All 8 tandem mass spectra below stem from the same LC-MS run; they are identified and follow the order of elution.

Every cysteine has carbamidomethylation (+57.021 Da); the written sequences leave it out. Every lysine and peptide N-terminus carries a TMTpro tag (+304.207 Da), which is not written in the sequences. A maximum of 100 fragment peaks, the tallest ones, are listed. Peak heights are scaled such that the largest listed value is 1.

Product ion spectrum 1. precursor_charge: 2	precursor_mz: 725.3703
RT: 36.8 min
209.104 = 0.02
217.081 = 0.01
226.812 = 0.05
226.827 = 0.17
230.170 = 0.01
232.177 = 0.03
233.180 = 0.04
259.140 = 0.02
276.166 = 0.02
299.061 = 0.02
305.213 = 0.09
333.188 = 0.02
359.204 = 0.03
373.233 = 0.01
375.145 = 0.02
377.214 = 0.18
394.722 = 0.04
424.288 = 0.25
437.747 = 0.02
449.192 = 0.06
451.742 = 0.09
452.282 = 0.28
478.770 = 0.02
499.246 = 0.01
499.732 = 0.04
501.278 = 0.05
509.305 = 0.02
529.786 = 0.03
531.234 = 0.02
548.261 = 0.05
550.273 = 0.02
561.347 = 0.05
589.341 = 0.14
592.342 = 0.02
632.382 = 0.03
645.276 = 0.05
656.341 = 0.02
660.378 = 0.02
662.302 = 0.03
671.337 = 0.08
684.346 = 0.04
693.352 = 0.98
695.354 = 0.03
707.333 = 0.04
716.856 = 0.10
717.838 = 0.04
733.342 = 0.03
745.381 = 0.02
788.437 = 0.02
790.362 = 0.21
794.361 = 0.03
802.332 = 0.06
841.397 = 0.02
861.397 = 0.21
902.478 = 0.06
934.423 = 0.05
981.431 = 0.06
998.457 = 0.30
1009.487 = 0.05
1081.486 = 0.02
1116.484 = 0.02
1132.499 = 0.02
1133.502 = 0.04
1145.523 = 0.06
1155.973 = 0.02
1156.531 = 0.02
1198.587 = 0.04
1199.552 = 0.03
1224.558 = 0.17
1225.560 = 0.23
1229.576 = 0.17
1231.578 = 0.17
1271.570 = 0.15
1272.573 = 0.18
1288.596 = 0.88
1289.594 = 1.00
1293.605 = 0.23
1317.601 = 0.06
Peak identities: 449.192 -> y4 | 548.261 -> y5 | 662.302 -> y6 | 733.342 -> y7 | 790.362 -> y8 | 861.397 -> y9 | 998.457 -> y10 | 499.732 -> y10^2 | 452.282 -> b1 | 589.341 -> b2 | 660.378 -> b3 | 788.437 -> b5 | 394.722 -> b5^2 | 902.478 -> b6 | 451.742 -> b6^2 | 501.278 -> b7^2 | 529.786 -> b8^2 | 375.145 -> y3-NH3 | 531.234 -> y5-NH3 | 645.276 -> y6-NH3 | 981.431 -> y10-NH3 | 424.288 -> a1 | 561.347 -> a2 | 632.382 -> a3 | 716.856 -> prec-NH3^2 | 305.213 -> whole tag
Top candidate: FHAGANVGCGR - 0.99
Molecular formula: C55[13C]7H97N19[15N]2O17S; Residues the ladder does not order: C9-R11
Another precursor seems to contribute: FGM[+15.9949]SSQDTTR (2+, m/z 725.35): 276.166 -> y2 | 377.214 -> y3 | 509.305 -> b2 | 656.341 -> b3 | 707.333 -> y6 | 794.361 -> y7

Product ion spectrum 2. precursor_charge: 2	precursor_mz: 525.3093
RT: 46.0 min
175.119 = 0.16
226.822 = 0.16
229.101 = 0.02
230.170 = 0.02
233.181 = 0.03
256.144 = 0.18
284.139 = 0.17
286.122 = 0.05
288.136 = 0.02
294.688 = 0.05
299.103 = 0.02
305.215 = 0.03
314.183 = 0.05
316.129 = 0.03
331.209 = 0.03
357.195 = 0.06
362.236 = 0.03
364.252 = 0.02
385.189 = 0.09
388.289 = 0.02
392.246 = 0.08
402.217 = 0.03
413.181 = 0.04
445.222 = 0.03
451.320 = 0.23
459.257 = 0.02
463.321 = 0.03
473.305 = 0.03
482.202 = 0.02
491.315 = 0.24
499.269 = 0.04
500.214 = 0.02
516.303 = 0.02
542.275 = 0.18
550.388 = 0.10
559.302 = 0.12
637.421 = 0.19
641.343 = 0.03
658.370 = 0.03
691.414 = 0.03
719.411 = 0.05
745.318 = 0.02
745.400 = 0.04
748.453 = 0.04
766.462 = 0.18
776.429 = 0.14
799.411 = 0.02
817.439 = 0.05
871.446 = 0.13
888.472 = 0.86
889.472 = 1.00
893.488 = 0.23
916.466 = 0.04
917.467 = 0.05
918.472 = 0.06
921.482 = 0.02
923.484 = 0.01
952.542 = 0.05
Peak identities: 175.119 -> y1 | 331.209 -> y3 | 559.302 -> y5 | 658.370 -> y6 | 392.246 -> b1 | 491.315 -> b2 | 719.411 -> b4 | 776.429 -> b5 | 314.183 -> y3-NH3 | 445.222 -> y4-NH3 | 542.275 -> y5-NH3 | 641.343 -> y6-NH3 | 473.305 -> b2-H2O | 364.252 -> a1 | 463.321 -> a2 | 691.414 -> a4 | 516.303 -> prec-H2O^2 | 286.122 -> int PMG | 288.136 -> int MGV | 385.189 -> int VPMG | 305.215 -> whole tag
Top candidate: SVPMGVR - 0.98
Molecular formula: C39[13C]7H81N11[15N]2O12S; Residues the ladder does not order: P3-M4

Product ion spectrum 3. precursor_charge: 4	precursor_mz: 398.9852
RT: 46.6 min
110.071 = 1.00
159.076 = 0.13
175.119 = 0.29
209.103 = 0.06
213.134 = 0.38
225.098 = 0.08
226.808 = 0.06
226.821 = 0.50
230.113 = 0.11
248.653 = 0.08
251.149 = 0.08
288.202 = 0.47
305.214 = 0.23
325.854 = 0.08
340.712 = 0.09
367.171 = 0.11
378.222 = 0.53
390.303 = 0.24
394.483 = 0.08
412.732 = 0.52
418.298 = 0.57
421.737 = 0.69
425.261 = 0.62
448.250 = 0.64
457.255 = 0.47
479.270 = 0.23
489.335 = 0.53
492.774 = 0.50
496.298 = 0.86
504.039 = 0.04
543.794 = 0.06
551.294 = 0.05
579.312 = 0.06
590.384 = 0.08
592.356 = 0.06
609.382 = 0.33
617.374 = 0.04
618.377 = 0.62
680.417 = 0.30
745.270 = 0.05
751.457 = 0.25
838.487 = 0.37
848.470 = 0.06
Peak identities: 175.119 -> y1 | 288.202 -> y2 | 425.261 -> y3 | 213.134 -> y3^2 | 496.298 -> y4 | 248.653 -> y4^2 | 609.382 -> y5 | 680.417 -> y6 | 340.712 -> y6^2 | 751.457 -> y7 | 838.487 -> y8 | 325.854 -> y9^3 | 418.298 -> b1 | 489.335 -> b2 | 618.377 -> b3 | 378.222 -> b4^2 | 421.737 -> b5^2 | 457.255 -> b6^2 | 492.774 -> b7^2 | 479.270 -> y4-NH3 | 592.356 -> y5-NH3 | 543.794 -> y10-H2O^2 | 579.312 -> y11-H2O^2 | 412.732 -> b5-H2O^2 | 448.250 -> b6-H2O^2 | 390.303 -> a1 | 590.384 -> a3 | 394.483 -> prec-H2O^4 | 159.076 -> int SA | 209.103 -> int AH | 225.098 -> int HS | 230.113 -> int SAA | 251.149 -> int HI | 367.171 -> int HSAA | 110.071 -> imm. H | 305.214 -> whole tag
Top candidate: IAEHSAALAHIR - 0.99
Molecular formula: C64[13C]7H118N20[15N]2O19; Residues the ladder does not order: none

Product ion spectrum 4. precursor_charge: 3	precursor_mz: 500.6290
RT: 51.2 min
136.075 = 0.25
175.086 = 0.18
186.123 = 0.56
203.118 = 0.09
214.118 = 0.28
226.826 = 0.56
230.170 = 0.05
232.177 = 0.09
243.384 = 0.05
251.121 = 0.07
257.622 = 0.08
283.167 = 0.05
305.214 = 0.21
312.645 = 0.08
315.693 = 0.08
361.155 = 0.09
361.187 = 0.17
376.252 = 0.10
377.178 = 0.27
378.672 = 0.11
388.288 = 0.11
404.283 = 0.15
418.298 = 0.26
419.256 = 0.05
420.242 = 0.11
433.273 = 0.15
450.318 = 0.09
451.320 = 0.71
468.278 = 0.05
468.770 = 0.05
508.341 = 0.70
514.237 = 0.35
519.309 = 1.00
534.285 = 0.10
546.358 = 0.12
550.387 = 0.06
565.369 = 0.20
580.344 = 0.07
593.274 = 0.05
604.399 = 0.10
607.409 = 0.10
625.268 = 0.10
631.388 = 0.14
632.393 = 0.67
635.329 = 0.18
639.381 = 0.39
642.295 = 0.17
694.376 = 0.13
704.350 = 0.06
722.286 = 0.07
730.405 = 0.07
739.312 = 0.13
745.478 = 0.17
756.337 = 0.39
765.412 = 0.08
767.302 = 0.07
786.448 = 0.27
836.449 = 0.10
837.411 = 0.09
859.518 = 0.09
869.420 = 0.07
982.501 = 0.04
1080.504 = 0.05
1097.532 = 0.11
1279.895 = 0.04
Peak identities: 451.320 -> y1 | 468.278 -> y6^2 | 418.298 -> b1 | 694.376 -> b3 | 765.412 -> b4 | 836.449 -> b5 | 305.214 -> whole tag
Top candidate: LM[+15.9949]EAAVNK - 0.90
Molecular formula: C53[13C]14H116N12[15N]4O19S; Residues the ladder does not order: V6-N7

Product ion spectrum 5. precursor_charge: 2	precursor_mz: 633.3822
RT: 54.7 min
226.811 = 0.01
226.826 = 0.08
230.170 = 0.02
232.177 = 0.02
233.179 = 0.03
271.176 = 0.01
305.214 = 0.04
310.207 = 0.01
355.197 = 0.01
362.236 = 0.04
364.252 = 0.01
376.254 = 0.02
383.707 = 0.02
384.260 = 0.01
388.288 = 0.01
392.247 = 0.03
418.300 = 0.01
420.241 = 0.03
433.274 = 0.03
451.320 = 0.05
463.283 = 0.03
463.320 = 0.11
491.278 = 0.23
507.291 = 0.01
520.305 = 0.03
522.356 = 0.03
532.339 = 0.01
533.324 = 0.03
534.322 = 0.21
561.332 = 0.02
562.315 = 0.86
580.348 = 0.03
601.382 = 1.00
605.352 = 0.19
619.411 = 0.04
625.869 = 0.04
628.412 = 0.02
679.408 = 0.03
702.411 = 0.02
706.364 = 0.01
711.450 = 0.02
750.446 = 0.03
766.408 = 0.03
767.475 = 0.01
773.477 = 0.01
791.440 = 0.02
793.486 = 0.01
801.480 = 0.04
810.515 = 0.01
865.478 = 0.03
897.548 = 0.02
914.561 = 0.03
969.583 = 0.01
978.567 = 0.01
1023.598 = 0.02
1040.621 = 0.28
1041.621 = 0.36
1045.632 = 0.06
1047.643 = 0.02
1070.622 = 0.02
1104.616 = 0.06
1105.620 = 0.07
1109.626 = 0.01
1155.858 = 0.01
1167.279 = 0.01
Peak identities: 628.412 -> y6 | 392.247 -> b1 | 766.408 -> b5 | 865.478 -> b6 | 978.567 -> b7 | 271.176 -> y2-NH3 | 384.260 -> y3-NH3 | 711.450 -> y7-CH4SO | 810.515 -> y8-CH4SO | 702.411 -> b5-CH4SO | 801.480 -> b6-CH4SO | 914.561 -> b7-CH4SO | 364.252 -> a1 | 463.320 -> a2 | 601.382 -> prec-CH4SO^2 | 305.214 -> whole tag
Top candidate: SVM[+15.9949]AGVIIR - 0.90
Molecular formula: C49[13C]7H101N13[15N]2O15S; Residues the ladder does not order: V2-M3, A4-G5, I8-R9

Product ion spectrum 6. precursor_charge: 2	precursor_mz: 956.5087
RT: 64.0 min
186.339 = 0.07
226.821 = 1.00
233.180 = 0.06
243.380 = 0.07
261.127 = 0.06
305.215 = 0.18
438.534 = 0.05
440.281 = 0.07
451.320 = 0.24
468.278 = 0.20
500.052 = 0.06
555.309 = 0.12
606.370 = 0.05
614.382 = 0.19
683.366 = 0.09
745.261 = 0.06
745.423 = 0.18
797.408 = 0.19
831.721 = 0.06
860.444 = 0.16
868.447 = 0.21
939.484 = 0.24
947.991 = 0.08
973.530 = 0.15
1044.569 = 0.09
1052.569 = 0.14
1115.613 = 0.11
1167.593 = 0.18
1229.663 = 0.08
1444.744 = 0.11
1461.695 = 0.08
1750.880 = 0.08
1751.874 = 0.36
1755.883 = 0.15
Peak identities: 451.320 -> y1 | 614.382 -> y2 | 745.423 -> y3 | 860.444 -> y4 | 973.530 -> y5 | 1044.569 -> y6 | 1115.613 -> y7 | 1229.663 -> y8 | 1444.744 -> y10 | 468.278 -> b1 | 555.309 -> b2 | 683.366 -> b3 | 797.408 -> b4 | 868.447 -> b5 | 939.484 -> b6 | 1052.569 -> b7 | 1167.593 -> b8 | 1461.695 -> b10 | 440.281 -> a1 | 947.991 -> prec-NH3^2 | 305.215 -> whole tag
Top candidate: YSQNAALDMYK - 0.99
Molecular formula: C73[13C]14H136N16[15N]4O25S; Residues the ladder does not order: none

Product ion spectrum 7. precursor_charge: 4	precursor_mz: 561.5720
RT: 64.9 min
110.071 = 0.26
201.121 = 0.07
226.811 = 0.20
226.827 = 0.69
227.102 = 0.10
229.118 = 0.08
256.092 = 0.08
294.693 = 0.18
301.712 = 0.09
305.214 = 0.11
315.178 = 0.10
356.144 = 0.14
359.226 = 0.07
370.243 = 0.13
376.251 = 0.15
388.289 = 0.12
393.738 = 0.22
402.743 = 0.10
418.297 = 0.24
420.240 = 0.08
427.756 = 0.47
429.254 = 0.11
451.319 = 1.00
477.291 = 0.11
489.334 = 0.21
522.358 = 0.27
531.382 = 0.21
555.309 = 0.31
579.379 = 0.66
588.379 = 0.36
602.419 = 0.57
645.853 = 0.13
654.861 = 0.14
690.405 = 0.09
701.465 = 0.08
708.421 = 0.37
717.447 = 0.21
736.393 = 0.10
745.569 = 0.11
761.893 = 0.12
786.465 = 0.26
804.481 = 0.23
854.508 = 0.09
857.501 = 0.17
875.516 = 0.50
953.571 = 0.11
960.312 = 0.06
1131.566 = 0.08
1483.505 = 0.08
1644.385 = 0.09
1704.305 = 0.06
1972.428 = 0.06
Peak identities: 451.319 -> y1 | 588.379 -> y2 | 294.693 -> y2^2 | 701.465 -> y3 | 645.853 -> y8^2 | 376.251 -> b1 | 489.334 -> b2 | 602.419 -> b3 | 370.243 -> b4^2 | 854.508 -> b5 | 427.756 -> b5^2 | 953.571 -> b6 | 477.291 -> b6^2 | 654.861 -> b9^2 | 736.393 -> b10^2 | 356.144 -> int PEE | 110.071 -> imm. H | 305.214 -> whole tag
Top candidate: ALIHDVPEEYAIHK - 0.99
Molecular formula: C91[13C]14H165N21[15N]4O28; Residues the ladder does not order: P7-E9

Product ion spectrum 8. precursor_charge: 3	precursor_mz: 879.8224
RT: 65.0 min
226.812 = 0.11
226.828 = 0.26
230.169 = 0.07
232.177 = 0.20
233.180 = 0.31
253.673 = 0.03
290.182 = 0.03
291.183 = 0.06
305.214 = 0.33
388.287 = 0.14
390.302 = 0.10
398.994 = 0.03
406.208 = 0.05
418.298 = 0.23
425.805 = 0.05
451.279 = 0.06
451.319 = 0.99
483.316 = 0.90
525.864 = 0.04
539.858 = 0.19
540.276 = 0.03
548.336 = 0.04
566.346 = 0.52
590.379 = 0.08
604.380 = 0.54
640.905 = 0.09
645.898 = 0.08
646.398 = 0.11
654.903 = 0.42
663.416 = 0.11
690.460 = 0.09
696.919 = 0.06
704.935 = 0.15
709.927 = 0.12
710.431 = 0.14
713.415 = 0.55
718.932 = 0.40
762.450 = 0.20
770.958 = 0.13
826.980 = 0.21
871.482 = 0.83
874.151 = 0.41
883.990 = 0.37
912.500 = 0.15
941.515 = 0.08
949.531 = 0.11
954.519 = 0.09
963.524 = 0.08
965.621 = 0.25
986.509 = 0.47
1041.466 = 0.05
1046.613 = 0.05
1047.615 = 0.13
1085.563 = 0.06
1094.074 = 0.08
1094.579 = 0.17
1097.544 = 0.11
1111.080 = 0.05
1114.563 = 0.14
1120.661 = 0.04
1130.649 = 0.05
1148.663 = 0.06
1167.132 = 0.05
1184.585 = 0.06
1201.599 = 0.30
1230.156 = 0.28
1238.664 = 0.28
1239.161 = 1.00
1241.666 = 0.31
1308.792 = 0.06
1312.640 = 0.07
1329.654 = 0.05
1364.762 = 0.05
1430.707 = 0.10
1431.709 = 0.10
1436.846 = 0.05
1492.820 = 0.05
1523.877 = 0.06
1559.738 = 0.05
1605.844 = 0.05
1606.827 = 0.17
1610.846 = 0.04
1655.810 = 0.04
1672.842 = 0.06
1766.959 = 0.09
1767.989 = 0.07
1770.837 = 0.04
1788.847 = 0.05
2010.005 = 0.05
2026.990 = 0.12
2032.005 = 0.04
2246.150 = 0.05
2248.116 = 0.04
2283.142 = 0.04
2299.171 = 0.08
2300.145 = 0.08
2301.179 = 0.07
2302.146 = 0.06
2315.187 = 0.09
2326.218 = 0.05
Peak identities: 451.319 -> y1 | 566.346 -> y2 | 713.415 -> y3 | 871.482 -> y5 | 986.509 -> y6 | 1114.563 -> y7 | 1201.599 -> y8 | 1329.654 -> y9 | 1430.707 -> y10 | 1559.738 -> y11 | 1672.842 -> y12 | 418.298 -> b1 | 425.805 -> b2^2 | 965.621 -> b3 | 483.316 -> b3^2 | 539.858 -> b4^2 | 604.380 -> b5^2 | 1308.792 -> b6 | 654.903 -> b6^2 | 1436.846 -> b7 | 718.932 -> b7^2 | 1523.877 -> b8 | 762.450 -> b8^2 | 1766.959 -> b10 | 883.990 -> b10^2 | 912.500 -> b11^2 | 1094.074 -> b14^2 | 548.336 -> y2-H2O | 1097.544 -> y7-NH3 | 1184.585 -> y8-NH3 | 1312.640 -> y9-NH3 | 1655.810 -> y12-NH3 | 1770.837 -> y13-NH3 | 645.898 -> b6-H2O^2 | 709.927 -> b7-H2O^2 | 954.519 -> b12-NH3^2 | 1085.563 -> b14-NH3^2 | 390.302 -> a1 | 874.151 -> prec-NH3^3 | 305.214 -> whole tag | 646.398 -> b6-H2O^2 M+1 | 710.431 -> b7-H2O^2 M+1 | 1094.579 -> b14^2 M+1 | 1431.709 -> y10 M+1
Top candidate: LKDLETQSQDGTFDK - 0.99
Molecular formula: C97[13C]21H192N22[15N]6O38; Residues the ladder does not order: none

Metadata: Digestion protease: trypsin. Mass spectrometer: Orbitrap Fusion Lumos.